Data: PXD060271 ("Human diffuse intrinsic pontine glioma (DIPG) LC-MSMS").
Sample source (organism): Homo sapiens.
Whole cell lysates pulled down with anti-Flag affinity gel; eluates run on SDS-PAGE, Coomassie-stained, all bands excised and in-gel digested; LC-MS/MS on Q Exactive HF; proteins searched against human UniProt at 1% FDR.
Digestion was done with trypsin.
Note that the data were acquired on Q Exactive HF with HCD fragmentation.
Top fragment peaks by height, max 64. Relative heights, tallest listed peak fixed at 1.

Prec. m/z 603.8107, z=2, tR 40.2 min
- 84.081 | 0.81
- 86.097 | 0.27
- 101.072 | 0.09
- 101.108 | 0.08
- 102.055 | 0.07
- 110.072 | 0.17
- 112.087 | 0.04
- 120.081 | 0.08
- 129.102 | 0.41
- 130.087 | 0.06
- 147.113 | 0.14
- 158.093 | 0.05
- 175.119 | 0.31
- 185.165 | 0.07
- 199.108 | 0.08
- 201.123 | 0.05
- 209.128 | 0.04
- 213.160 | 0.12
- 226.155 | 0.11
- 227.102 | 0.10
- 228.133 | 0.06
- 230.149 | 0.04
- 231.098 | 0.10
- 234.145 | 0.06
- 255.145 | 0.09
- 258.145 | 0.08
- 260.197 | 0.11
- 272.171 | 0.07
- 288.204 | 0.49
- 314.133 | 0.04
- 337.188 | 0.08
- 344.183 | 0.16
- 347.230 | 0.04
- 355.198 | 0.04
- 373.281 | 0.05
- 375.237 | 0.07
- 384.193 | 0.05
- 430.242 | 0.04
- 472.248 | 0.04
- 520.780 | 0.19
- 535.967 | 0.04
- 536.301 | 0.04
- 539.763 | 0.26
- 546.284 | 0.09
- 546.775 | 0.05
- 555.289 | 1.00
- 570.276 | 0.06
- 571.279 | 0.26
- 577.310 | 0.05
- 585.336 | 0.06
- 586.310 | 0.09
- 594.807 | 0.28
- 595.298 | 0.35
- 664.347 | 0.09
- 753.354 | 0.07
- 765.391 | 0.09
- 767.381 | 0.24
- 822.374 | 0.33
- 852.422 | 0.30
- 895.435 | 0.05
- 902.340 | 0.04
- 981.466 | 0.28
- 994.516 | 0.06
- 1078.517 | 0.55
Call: KPESTSFSAPR
Match confidence: confident, 99%
Other possibilities: nothing close
Monoisotopic mass: 1205.6041 Da
Matched intensity: 43%
From protein: HAUS augmin-like complex subunit 8 (HAUS8, Q9BT25)
Residues: 126-136
Protein's organism: Homo sapiens
Neutral mass: 1205.607 Da
Residues whose order the peaks leave open: S8-A9
Marked peaks:
- 84.081 | 0.81 "imm. K-NH3"
- 86.097 | 0.27 "?"
- 101.072 | 0.09 "?"
- 101.108 | 0.08 "a1"
- 102.055 | 0.07 "imm. E"
- 110.072 | 0.17 "?"
- 112.087 | 0.04 "imm. R-NH3"
- 120.081 | 0.08 "imm. F"
- 129.102 | 0.41 "?"
- 130.087 | 0.06 "?"
- 147.113 | 0.14 "?"
- 158.093 | 0.05 "y1-NH3"
- 175.119 | 0.31 "y1"
- 185.165 | 0.07 "?"
- 199.108 | 0.08 "?"
- 201.123 | 0.05 "?"
- 209.128 | 0.04 "b2-NH3"
- 213.160 | 0.12 "?"
- 226.155 | 0.11 "b2"
- 227.102 | 0.10 "?"
- 228.133 | 0.06 "?"
- 230.149 | 0.04 "?"
- 231.098 | 0.10 "?"
- 234.145 | 0.06 "?"
- 255.145 | 0.09 "y2-NH3"
- 258.145 | 0.08 "?"
- 260.197 | 0.11 "?"
- 272.171 | 0.07 "y2"
- 288.204 | 0.49 "?"
- 314.133 | 0.04 "internal-PES"
- 337.188 | 0.08 "b3-H2O"
- 344.183 | 0.16 "?"
- 347.230 | 0.04 "?"
- 355.198 | 0.04 "b3"
- 373.281 | 0.05 "?"
- 375.237 | 0.07 "?"
- 384.193 | 0.05 "?"
- 430.242 | 0.04 "y4"
- 472.248 | 0.04 "?"
- 520.780 | 0.19 "?"
- 535.967 | 0.04 "?"
- 536.301 | 0.04 "?"
- 539.763 | 0.26 "y10^2"
- 546.284 | 0.09 "?"
- 546.775 | 0.05 "?"
- 555.289 | 1.00 "?"
- 570.276 | 0.06 "?"
- 571.279 | 0.26 "?"
- 577.310 | 0.05 "y5"
- 585.336 | 0.06 "?"
- 586.310 | 0.09 "?"
- 594.807 | 0.28 "prec-H2O^2"
- 595.298 | 0.35 "prec-NH3^2"
- 664.347 | 0.09 "y6"
- 753.354 | 0.07 "?"
- 765.391 | 0.09 "y7"
- 767.381 | 0.24 "?"
- 822.374 | 0.33 "?"
- 852.422 | 0.30 "y8"
- 895.435 | 0.05 "?"
- 902.340 | 0.04 "?"
- 981.466 | 0.28 "y9"
- 994.516 | 0.06 "?"
- 1078.517 | 0.55 "y10"